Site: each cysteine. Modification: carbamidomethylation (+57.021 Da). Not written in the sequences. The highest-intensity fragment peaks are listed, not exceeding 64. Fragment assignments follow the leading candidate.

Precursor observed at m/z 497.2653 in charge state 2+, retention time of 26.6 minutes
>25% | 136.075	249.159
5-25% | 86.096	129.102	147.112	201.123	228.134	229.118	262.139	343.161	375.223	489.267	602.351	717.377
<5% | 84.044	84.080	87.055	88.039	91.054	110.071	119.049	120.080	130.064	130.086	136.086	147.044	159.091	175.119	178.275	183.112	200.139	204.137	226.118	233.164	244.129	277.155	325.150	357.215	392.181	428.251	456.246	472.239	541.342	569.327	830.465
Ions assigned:
y1 +K	147.112
y2 +D	262.139
y3 +L	375.223
y4 +N	489.267
y5 +L	602.351
y6 +D	717.377
y7 +L	830.465
b2 +YL	277.155
b3 +D	392.181
y1-H2O	129.102
y1-NH3	130.086
y2-H2O	244.129
y3-H2O	357.215
y4-NH3	472.239
a2	249.159
internal LN-CO	200.139
internal LD-CO	201.123
internal LN	228.134
internal LD	229.118
internal DLN	343.161
internal LDLN	456.246
immonium K-NH3	84.080
immonium L/I	86.096
immonium N	87.055
immonium D	88.039
immonium Y	136.075
Match: YLDLNLDK
Match confidence: 99%
Molecular formula: C45H72N10O15 | Matched intensity: 89% | Cleavages seen: 7 of 7 | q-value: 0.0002 | From protein: Integral membrane protein 2B (ITM2B, Q9Y287) | Position in protein: 156-163 | Organism: Homo sapiens | Neutral mass: 992.516 Da | Peptide ends: one end was not made by the enzyme | Stretches of unproven order: none

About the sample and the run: The sample comes from Homo sapiens. Sample details: material: conditioned medium; strain: follower subpopulation. Protease used: trypsin. Precursors were fragmented using HCD; instrument: Thermo Orbitrap Fusion Lumos Tribrid.